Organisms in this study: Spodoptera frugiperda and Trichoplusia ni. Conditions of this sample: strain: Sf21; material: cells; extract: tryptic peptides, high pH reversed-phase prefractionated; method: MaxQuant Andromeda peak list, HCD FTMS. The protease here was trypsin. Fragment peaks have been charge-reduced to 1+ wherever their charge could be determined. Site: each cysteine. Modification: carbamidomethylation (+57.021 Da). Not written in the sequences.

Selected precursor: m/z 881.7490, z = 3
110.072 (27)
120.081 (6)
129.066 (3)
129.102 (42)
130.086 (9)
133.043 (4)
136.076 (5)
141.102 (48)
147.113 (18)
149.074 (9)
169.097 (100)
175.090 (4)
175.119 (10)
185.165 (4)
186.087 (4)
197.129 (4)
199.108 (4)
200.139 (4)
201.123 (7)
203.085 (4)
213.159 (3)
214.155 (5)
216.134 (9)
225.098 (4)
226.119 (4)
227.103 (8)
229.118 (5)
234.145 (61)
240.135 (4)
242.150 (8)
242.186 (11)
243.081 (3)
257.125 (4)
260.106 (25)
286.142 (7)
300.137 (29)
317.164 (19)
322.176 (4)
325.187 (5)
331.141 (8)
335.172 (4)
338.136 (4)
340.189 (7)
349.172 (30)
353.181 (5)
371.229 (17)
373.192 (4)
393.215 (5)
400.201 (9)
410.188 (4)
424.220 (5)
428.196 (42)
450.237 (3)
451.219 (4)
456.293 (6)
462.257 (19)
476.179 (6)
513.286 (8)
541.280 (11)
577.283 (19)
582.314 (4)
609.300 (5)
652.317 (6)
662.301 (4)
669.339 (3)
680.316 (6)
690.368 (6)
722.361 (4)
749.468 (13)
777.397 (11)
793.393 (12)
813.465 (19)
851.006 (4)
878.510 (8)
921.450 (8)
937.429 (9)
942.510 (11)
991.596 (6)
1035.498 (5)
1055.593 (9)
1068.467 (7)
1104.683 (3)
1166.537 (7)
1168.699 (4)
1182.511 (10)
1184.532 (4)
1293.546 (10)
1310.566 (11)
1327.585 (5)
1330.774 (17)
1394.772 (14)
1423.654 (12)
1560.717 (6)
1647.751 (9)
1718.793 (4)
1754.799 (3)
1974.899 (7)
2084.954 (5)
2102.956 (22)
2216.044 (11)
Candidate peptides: {"PAMQLGAANAASHLQNMCSLDIDSK": 0.99}
Molecular formula: C108H179N33O38S3
Monoisotopic mass: 2642.2251 Da
Mass error: +0.0 ppm
Matched intensity: 68%
Bonds covered: 20 of 24
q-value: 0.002
Protein: Pyruvate kinase (LOC118281561, A0A2H1V6Z8)
Residues: 19-43
Protein's organism: Spodoptera frugiperda
Precursor neutral mass: 2642.225 Da
Peak assignments: imm. H 110.072, int(GA) 129.066, y1-H2O 129.102, y1-NH3 130.086, imm. C(cam) 133.043, a2 141.102, y1 147.113, b2 169.097, y3 2+ 175.090, int(AN) 186.087, int(SL) 201.123, int(AM) 203.085, int(QL-CO) 214.155, y2-H2O 216.134, int(SH) 225.098, int(LD) 229.118, y2 234.145, int(QL) 242.150, int(AAN) 257.125, int(MQ) 260.106, b3 300.137, int(AMQ) 331.141, y3 349.172, int(MQL) 373.192, a4 400.201, b4-H2O 410.188, b4 428.196, y4 462.257, int(CSLD) 476.179, a5 513.286, b5 541.280, y5 577.283, b7-NH3 652.317, b7 669.339, y6 690.368, b8-H2O 722.361, y7 777.397, y8 937.429, y9 1068.467, y10 1182.511, y11-NH3 1293.546, y11 1310.566, y12 1423.654, y13 1560.717, y14 1647.751, y15 1718.793, y18 1974.899, y20-H2O 2084.954, y20 2102.956, y21 2216.044